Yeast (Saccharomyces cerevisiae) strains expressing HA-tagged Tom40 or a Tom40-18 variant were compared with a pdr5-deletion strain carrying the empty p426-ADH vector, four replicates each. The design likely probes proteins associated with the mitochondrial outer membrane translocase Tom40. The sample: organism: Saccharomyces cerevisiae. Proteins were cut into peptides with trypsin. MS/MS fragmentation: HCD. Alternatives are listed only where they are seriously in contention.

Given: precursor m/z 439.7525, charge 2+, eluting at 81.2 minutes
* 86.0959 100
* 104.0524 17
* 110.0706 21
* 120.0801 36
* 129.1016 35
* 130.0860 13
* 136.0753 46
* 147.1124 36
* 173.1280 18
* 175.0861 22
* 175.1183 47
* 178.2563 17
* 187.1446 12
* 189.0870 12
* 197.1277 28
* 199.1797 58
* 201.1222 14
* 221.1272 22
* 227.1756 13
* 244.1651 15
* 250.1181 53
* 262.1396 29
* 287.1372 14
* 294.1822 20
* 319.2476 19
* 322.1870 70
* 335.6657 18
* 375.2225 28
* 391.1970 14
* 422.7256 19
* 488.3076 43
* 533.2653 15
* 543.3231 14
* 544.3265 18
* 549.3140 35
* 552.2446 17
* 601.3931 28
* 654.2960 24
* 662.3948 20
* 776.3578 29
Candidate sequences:
* NYLLLDK	firm, 99%
Formula: C41H67N9O12
Mass error: -0.5 ppm
Matched intensity: 38%
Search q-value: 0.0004
Neutral mass: 877.490 Da
Order not shown by the fragments: N1-Y2
Marked peaks:
mz,ion
86.0959,imm(L/I)
250.1181,a_2
136.0753,imm(Y)
488.3076,y_4
147.1124,y_1
129.1016,y_1-H2O
262.1396,y_2
375.2225,y_3
601.3931,y_5
391.1970,b_3
130.0860,y_1-NH3